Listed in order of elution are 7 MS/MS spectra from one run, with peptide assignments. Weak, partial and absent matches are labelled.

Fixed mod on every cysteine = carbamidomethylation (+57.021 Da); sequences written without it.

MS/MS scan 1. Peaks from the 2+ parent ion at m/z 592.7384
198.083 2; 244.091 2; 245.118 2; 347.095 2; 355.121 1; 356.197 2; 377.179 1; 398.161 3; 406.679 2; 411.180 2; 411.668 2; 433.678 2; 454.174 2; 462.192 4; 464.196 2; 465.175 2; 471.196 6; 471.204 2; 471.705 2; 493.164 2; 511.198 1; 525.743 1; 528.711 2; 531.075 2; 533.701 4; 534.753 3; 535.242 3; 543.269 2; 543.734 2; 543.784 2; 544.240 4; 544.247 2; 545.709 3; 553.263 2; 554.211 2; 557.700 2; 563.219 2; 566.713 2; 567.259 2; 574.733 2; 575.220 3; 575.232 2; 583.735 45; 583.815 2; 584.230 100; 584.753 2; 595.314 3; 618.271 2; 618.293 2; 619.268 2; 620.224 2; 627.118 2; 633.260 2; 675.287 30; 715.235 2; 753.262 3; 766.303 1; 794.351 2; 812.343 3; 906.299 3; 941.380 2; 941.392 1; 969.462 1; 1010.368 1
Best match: QDEHGY[Phospho]ISR
Confidence: 0.99
Calculated monoisotopic mass: 1183.4659 Da
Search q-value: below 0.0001
Protein: Heat shock protein beta-1 (HSPB1, P04792)
Taxon: Homo sapiens
Observed mass: 1183.462 Da
Peak identities:
244.091: b2
355.121: b3-H2O
398.161: y6-NH3++
406.679: y6++
462.192: y7-H2O++
471.196: y7++
493.164: b4-NH3
528.711: y8++
583.735: precursor-H2O++
584.230: precursor-NH3++
618.271: y4
675.287: y5
812.343: y6
906.299: b7-NH3
941.392: y7
1010.368: b8

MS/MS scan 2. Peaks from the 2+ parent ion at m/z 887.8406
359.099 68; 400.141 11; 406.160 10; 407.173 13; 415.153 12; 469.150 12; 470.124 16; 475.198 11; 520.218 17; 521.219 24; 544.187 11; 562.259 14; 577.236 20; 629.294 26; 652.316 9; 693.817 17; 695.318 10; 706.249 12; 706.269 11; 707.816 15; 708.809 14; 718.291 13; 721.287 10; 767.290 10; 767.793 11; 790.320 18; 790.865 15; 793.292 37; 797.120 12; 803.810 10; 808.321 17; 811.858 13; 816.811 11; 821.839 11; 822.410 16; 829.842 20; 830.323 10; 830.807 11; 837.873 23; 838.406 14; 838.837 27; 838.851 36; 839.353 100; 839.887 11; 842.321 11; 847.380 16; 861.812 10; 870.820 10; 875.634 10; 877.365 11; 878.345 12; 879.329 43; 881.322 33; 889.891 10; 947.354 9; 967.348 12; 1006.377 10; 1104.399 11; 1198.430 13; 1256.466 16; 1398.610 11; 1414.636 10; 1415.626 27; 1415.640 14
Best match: NQGGYGGSSSSSSYGS[Phospho]GR
Confidence: 0.40
Could also be: NQGGYGGSSSSSSY[Phospho]GSGR (prob. 0.35); NQGGYGGSSSSSS[Phospho]YGSGR (prob. 0.10)
Localization is not certain.
Observed mass: 1773.667 Da
Peak identities for the leading candidate:
520.218: b5
577.236: b6
695.318: y7-H3PO4
706.249: y6
721.287: b8
790.320: b9-H2O
793.292: y7
808.321: b9
830.807: y17++
838.851: precursor-H3PO4++
878.345: b10-NH3
879.329: precursor-NH3++
967.348: y9
1198.430: y12

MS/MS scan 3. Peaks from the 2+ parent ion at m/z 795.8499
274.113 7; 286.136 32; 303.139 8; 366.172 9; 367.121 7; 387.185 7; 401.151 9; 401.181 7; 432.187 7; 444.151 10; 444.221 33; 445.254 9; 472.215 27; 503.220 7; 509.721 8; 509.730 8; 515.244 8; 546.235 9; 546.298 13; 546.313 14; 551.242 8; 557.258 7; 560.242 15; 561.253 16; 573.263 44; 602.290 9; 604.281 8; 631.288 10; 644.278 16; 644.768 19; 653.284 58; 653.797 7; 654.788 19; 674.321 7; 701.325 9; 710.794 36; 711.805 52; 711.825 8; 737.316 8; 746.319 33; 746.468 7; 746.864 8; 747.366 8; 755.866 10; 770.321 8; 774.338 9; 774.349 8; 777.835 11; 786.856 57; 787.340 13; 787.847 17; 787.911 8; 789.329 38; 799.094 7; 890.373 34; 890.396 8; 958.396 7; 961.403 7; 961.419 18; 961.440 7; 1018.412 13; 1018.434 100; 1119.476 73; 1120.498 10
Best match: VADWTGATY[Phospho]QDKR
Confidence: 0.99
Calculated monoisotopic mass: 1589.6875 Da
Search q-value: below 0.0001
Protein: Eukaryotic translation initiation factor 3 subunit D (EIF3D, O15371)
Taxon: Homo sapiens
Observed mass: 1589.685 Da
Peak identities:
286.136: b3
444.221: a4
472.215: b4
509.721: y8++
546.298: y4
551.242: y9-H2O++
560.242: y9++
573.263: b5
644.278: y10-H2O++
644.768: y10-NH3++
653.284: y10++
701.325: b7
710.794: y11++
737.316: y12-H2O++
746.319: y12++
746.864: precursor-H3PO4++
747.366: precursor-H3PO4++ iso1
786.856: precursor-H2O++
787.340: precursor-NH3++
787.847: precursor-NH3++ iso1
789.329: y5
890.373: y6
961.419: y7
1018.434: y8
1119.476: y9

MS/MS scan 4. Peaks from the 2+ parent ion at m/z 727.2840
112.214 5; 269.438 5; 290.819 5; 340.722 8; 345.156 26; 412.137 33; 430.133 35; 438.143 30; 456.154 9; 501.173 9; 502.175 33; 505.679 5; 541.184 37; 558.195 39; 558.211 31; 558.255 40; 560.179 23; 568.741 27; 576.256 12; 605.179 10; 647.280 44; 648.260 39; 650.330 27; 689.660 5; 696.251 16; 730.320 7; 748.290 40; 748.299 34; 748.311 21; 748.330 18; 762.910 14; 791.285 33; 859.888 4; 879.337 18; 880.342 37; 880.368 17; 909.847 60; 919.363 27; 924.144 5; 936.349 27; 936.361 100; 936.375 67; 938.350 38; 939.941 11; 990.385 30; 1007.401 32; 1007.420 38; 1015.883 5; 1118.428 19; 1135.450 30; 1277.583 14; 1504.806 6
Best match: CASQAGMTAY[Phospho]GTR
Confidence: 0.98
Calculated monoisotopic mass: 1452.5527 Da
Protein: Calponin-3 (CNN3, Q15417)
Taxon: Homo sapiens
Observed mass: 1452.553 Da
Peak identities:
430.133: b4-NH3
501.173: b5-NH3
558.195: b6-NH3
558.211: y4-H2O
748.299: y6
879.337: y7
936.361: y8
990.385: y9-NH3
1007.401: y9
1118.428: y10-NH3
1135.450: y10

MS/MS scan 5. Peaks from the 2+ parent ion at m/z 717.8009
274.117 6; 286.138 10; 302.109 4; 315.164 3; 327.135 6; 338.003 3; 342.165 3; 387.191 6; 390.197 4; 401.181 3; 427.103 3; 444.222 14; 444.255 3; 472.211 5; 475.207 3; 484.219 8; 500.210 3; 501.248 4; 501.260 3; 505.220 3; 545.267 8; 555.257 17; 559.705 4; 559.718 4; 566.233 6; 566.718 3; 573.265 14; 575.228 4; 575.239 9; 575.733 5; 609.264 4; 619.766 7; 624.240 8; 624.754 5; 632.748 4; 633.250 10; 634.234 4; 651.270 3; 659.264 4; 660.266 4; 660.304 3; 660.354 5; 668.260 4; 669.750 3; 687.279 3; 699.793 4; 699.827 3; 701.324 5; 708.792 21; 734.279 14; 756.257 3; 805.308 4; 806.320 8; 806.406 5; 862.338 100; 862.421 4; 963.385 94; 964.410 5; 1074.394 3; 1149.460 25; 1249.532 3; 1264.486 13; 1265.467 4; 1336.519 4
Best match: VADWTGATY[Phospho]QDK
Confidence: 0.99
Calculated monoisotopic mass: 1433.5864 Da
Protein: Eukaryotic translation initiation factor 3 subunit D (EIF3D, O15371)
Taxon: Homo sapiens
Observed mass: 1433.587 Da
Peak identities:
286.138: b3
390.197: y3
444.222: a4
472.211: b4
545.267: a5
555.257: b5-H2O
566.233: y9-H2O++
566.718: y9-NH3++
573.265: b5
575.239: y9++
624.240: y10-NH3++
632.748: y10++
659.264: y11-H2O++
668.260: y11++
701.324: b7
708.792: precursor-H2O++
734.279: y5
805.308: y6
862.338: y7
963.385: y8
1149.460: y9
1264.486: y10

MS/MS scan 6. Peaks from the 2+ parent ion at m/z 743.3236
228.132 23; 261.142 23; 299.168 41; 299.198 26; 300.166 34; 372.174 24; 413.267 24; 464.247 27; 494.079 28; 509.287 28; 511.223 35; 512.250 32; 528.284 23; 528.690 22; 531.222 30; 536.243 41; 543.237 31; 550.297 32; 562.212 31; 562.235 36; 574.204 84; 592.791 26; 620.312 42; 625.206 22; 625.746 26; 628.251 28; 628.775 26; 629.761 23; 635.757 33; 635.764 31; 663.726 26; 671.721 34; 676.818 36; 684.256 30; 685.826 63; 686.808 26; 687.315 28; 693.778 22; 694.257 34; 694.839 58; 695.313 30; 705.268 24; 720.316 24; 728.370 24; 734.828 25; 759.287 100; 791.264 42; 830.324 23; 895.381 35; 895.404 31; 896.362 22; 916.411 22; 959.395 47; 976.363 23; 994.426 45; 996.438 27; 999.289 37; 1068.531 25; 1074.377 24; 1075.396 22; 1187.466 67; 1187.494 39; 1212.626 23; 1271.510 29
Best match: NLALDEAGQRST[Phospho]M
Confidence: 0.50
Could also be: NLALDEAGQRS[Phospho]TM (prob. 0.45)
Localization is not certain.
Protein: Plasma membrane ascorbate-dependent reductase CYBRD1 (CYBRD1, Q53TN4)
Taxon: Homo sapiens
Observed mass: 1484.633 Da
Peak identities for the leading candidate:
228.132: b2
299.168: b3
528.690: y9-H2O++
574.204: y4
629.761: y11++
684.256: y5-H2O
759.287: y6
830.324: y7
895.404: b9-NH3
1068.531: b10
1074.377: y9
1187.466: y10

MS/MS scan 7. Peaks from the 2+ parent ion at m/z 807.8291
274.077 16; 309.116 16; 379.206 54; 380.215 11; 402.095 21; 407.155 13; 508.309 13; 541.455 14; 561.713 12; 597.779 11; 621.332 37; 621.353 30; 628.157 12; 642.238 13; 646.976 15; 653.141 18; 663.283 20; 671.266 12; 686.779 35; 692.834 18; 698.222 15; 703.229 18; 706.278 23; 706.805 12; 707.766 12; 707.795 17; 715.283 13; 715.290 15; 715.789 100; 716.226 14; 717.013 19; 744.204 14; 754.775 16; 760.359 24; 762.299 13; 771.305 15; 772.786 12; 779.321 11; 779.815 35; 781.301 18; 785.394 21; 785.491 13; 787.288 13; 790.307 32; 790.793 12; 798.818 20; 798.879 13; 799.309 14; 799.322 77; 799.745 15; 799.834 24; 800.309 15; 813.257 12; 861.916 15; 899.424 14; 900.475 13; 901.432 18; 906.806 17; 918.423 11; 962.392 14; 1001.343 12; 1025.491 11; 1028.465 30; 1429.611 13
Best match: GQGTY[Phospho]EDYLEGFR
Confidence: 0.85
Could also be: GQGT[Phospho]YEDYLEGFR (prob. 0.10)
Localization is not certain.
Calculated monoisotopic mass: 1613.6399 Da
Protein: Myosin light chain 6B (MYL6B, P14649)
Taxon: Homo sapiens
Observed mass: 1613.644 Da
Peak identities for the leading candidate:
379.206: y3
621.332: y5
686.779: y10++
698.222: b6-H2O
706.278: y11-H2O++
715.290: y11++
716.226: b6
779.321: y12++
798.818: precursor-H2O++
799.309: precursor-NH3++
813.257: b7-H2O
899.424: y7
1028.465: y8

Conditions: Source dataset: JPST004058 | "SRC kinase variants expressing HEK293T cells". Source organism: Homo sapiens. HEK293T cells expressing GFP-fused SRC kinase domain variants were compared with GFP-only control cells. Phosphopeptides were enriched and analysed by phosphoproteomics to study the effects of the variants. Conditions of this sample: strain: HEK293T; material: cell lysate; extract: TiO2 phosphopeptide enrichment. Cleaved with trypsin.